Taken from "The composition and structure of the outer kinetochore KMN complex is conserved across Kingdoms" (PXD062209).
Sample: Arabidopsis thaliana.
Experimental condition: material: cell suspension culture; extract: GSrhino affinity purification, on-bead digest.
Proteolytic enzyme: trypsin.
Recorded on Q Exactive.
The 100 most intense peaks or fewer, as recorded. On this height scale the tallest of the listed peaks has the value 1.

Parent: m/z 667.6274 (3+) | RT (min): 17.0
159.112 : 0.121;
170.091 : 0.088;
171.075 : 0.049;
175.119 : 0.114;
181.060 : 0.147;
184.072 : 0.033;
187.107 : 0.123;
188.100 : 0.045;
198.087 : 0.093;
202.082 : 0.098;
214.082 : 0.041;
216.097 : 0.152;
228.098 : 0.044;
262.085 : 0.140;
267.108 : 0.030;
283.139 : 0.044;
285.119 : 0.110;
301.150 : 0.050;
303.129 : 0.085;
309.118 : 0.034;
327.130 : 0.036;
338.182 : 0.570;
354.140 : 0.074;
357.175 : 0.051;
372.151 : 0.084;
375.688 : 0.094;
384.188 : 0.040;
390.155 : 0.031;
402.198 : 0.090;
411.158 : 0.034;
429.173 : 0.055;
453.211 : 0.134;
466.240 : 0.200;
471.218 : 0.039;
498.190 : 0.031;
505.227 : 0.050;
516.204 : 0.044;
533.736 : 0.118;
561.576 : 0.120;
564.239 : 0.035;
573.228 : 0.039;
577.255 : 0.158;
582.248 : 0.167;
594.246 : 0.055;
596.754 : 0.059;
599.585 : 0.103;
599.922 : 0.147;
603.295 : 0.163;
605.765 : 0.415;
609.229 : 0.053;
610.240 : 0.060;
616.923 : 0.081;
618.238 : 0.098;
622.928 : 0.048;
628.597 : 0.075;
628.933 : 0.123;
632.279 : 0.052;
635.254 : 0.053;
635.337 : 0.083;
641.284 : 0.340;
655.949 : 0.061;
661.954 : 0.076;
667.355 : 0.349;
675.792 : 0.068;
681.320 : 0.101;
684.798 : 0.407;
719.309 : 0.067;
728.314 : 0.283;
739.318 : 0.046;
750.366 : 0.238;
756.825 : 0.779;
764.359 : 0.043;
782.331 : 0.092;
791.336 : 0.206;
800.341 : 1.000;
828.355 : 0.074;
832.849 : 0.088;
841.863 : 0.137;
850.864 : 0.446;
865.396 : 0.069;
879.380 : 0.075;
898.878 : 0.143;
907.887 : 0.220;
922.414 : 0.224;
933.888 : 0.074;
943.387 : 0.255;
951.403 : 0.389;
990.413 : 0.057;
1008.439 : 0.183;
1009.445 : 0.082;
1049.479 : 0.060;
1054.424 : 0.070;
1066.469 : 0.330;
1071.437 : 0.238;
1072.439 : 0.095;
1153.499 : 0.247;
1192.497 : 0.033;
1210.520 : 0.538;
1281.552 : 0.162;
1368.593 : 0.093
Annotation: a2+ = 159.112; y1+ = 175.119; int SN-H2O = 184.072; b2+ = 187.107; int NT-H2O = 198.087; int SN = 202.082; int NT = 216.097; b3-H2O+ = 283.139; int SNT-H2O = 285.119; b3+ = 301.150; int SNT = 303.129; y2+ = 338.182; y5++ = 375.688; b4-H2O+ = 384.188; b4+ = 402.198; y3+ = 466.240; b5-H2O+ = 471.218; y8++ = 505.227; y9++ = 533.736; y10++ = 577.255; y11-H2O++ = 596.754; y4+ = 603.295; y11++ = 605.765; y12-H2O++ = 632.279; y12++ = 641.284; precursor-NH3+++ = 661.954; y13-H2O++ = 675.792; y13++ = 684.798; y14-H2O++ = 719.309; y14++ = 728.314; y5+ = 750.366; y15++ = 756.825; y16-H2O++ = 791.336; y16++ = 800.341; y17-H2O++ = 841.863; y17++ = 850.864; y6+ = 865.396; y18-H2O++ = 898.878; y18++ = 907.887; y7+ = 922.414; y19++ = 951.403; y9+ = 1066.469; y10+ = 1153.499; y11+ = 1210.520; y12+ = 1281.552; y13+ = 1368.593
Sequences that fit:
- VSNTSGSSAGSGSGDFHQYR (confidence 99%)
Modified residues: none
Formula: C81H121N27O33
Backbone bonds with an ion: 19 of 19
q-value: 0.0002
Observed mass: 1999.860 Da
Order not fixed by the main ion series: none
Probable second peptide in the scan: NM(+15.99)QDM(+15.99)VEDYR (2+), giving b2+ = 262.085; y3+ = 453.211; y4+ = 582.248; y5+ = 681.320; y6+ = 828.355; y7+ = 943.387; y8+ = 1071.437